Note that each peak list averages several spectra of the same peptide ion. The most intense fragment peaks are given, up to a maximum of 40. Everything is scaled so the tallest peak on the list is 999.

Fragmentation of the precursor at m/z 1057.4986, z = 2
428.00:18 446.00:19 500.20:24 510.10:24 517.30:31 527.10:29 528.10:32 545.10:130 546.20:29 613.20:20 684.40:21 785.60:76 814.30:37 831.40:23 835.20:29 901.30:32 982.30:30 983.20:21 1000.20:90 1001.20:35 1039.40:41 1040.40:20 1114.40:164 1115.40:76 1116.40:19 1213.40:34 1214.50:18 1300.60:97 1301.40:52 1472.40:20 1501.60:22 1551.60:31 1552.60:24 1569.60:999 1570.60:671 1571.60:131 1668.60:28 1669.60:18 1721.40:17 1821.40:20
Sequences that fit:
* MGQEVPGDSVGPEFAGYVFK (0.99)
Modified residues: none
Chemical formula: C96H140N22O30S
Calculated monoisotopic mass: 2112.9826 Da
Matched intensity: 85%
Labelled peaks: 613.20 is y5; 684.40 is y6; 831.40 is y7; 1114.40 is y10; 1213.40 is y11; 1300.60 is y12; 1472.40 is y14; 1569.60 is y15; 1668.60 is y16; 446.00 is b4; 545.10 is b5; 901.30 is b9; 1000.20 is b10; 1501.60 is b15; 1551.60 is y15-H2O; 428.00 is b4-H2O; 527.10 is b5-H2O; 528.10 is b5-NH3; 982.30 is b10-H2O; 517.30 is a5; 546.20 is b5 13C; 1001.20 is b10 13C; 1115.40 is y10 13C; 1214.50 is y11 13C; 1301.40 is y12 13C; 1570.60 is y15 13C; 1669.60 is y16 13C

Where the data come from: Taxonomy: Schizosaccharomyces pombe. Peptides were fragmented with CID. Fragment tolerance: 0.5 m/z.